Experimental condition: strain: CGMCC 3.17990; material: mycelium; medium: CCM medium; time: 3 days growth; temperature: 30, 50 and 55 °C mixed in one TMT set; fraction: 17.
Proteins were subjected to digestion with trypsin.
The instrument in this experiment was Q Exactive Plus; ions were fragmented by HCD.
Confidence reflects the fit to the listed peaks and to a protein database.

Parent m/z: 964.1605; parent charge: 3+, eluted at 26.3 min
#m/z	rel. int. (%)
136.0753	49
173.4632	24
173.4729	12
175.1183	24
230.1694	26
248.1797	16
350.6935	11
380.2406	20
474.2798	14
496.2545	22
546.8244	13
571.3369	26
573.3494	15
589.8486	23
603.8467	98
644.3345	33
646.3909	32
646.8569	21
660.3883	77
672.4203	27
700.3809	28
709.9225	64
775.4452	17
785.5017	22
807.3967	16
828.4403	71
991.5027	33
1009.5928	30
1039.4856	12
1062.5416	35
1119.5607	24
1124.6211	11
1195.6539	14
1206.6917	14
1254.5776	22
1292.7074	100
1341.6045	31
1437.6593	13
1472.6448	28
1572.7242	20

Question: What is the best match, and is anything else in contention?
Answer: (+229.16)-K(+229.16)D(+57.02)LYGNIVMSGGTTMYPGLSDR
Match confidence: good, 90%

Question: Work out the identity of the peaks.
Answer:
603.8467 → b6²⁺
660.3883 → b7²⁺
709.9225 → b8²⁺
136.0753 → imm(Y)
644.3345 → y6
1341.6045 → y13
1472.6448 → y14
230.1694 → cleaved tag
175.1183 → y1
1254.5776 → y12
380.2406 → b2²⁺
775.4452 → b9²⁺
807.3967 → y7
1206.6917 → b6
546.8244 → b5²⁺
1039.4856 → y9

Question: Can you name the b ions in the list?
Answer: b2, b5, b6, b7, b8 and b9.

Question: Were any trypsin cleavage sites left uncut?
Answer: It contains 1, located after K1.

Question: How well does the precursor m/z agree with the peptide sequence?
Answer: Using the theoretical m/z of 964.1663, one obtains an error of -6.0 ppm.

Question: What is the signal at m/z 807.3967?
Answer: m/z 807.3967, ion y7, the last 7 residues (YPGLSDR), charge 1+.